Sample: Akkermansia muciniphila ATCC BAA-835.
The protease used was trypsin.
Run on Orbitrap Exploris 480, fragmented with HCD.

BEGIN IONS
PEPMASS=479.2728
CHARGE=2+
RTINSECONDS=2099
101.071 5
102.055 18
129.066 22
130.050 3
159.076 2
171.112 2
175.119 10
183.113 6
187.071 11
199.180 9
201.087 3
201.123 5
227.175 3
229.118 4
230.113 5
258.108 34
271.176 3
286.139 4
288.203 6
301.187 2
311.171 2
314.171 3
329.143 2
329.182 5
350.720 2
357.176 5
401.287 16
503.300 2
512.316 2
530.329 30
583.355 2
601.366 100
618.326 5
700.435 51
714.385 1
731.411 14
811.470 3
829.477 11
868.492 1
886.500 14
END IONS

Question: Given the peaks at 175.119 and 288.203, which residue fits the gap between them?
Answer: The gap amounts to 113.084; the matching residue is leucine or isoleucine (L/I) at residue mass 113.084.

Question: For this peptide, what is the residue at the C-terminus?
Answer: R, that is, arginine.

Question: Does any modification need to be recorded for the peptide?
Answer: No.

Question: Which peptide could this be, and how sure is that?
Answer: AGEVAELIR
Reliability: secure
Alternatives: none found

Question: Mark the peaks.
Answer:
a2: 101.071
immonium E: 102.055
b2: 129.066
int GE-CO: 159.076
int VA: 171.112
y1: 175.119
int GE: 187.071
int LI-CO: 199.180
int AE: 201.087
int EV-CO: 201.123
int LI: 227.175
int EV: 229.118
a3: 230.113
b3: 258.108
y2-NH3: 271.176
int GEV: 286.139
y2: 288.203
y5 2+: 301.187
int AEL: 314.171
a4: 329.182
y6 2+: 350.720
b4: 357.176
y3: 401.287
y4-H2O: 512.316
y4: 530.329
y5-H2O: 583.355
y5: 601.366
y6: 700.435
y7-H2O: 811.470
y7: 829.477
y8-H2O: 868.492
y8: 886.500